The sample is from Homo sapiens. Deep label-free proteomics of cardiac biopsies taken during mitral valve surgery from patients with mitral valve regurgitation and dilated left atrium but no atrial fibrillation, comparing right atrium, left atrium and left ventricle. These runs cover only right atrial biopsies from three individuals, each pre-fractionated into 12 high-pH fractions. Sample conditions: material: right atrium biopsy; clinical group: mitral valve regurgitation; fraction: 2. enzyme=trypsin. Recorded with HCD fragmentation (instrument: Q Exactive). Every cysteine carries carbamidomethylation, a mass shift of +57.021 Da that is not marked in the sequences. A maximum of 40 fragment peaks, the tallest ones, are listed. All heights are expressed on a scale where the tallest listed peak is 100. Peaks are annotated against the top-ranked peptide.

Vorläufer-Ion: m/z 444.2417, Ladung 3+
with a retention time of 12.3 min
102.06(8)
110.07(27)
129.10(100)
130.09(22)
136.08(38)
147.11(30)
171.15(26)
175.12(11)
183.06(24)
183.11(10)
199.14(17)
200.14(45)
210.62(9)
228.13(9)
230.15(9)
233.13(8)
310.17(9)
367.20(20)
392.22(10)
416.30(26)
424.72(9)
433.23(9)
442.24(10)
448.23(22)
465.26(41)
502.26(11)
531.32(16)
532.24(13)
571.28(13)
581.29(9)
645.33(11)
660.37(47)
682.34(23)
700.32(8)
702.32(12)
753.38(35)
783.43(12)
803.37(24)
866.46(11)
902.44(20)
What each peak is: y1 147.11, y2 310.17, y3 367.20, y5 581.29, y6 682.34, y7 753.38, y8 866.46, y9++ 502.26, b2 200.14, b4 465.26, b4++ 233.13, b8++ 433.23, y1-H2O 129.10, y1-NH3 130.09, b2-NH3 183.11, b4-NH3 448.23, b8-NH3++ 424.72, Imm-H 110.07, Imm-Y 136.08
Candidate sequences: {"KAQHLATDVGYK": "high"}
Molecular formula: C59H95N17O18
Monoisotopic mass: 1329.7041 Da
Precursor error: -0.6 ppm
Explained intensity: 59%
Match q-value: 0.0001
Organism: Homo sapiens